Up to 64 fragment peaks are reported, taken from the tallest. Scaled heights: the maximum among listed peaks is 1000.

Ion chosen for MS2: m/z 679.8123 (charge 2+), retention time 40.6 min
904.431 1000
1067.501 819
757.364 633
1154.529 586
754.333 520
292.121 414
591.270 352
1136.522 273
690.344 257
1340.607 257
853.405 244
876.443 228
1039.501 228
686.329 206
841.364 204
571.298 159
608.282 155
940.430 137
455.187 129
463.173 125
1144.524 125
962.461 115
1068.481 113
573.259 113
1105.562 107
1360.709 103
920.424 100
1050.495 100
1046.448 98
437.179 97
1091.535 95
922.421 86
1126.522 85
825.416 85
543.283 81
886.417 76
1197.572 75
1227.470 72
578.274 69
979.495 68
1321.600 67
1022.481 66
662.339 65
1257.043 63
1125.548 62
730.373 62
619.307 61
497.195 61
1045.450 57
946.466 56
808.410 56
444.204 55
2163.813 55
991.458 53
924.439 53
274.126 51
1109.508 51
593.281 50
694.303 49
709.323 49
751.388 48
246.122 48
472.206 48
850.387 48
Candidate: DVVKEDAFYSW
Estimated probability: 99%
Also possible: none
Elemental formula: C64H87N13O20 | From protein: Eukaryotic translation initiation factor 4 gamma 1 (EIF4G1, Q04637) | Position in protein: 1553-1563 | Organism: Homo sapiens | Precursor neutral mass: 1357.610 Da
Peak assignments:
- y2, 292.12
- y3-H2O, 437.18
- b8-NH3^2, 444.20
- y3, 455.19
- internal EDAF, 463.17
- internal DAFY, 497.20
- b5, 571.30
- b6, 686.33
- b7, 757.36
- a8, 876.44
- b8-H2O, 886.42
- b8, 904.43
- a9, 1039.50
- y8, 1045.45
- b9, 1067.50
- y9-H2O, 1126.52
- b10-H2O, 1136.52
- y9, 1144.52
- b10, 1154.53

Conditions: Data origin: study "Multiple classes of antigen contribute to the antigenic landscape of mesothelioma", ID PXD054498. Sampled organism(s): Homo sapiens. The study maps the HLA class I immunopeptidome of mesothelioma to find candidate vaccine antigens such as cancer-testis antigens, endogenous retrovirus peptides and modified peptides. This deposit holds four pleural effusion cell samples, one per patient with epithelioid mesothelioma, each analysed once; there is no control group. Conditions of this sample: material: pleural effusion cells; clinical group: epithelioid malignant pleural mesothelioma; extract: HLA class I peptides (W6/32 immunoprecipitation). These peptides were analyzed without prior protease digestion. Acquired on Bruker Daltonics timsTOF series.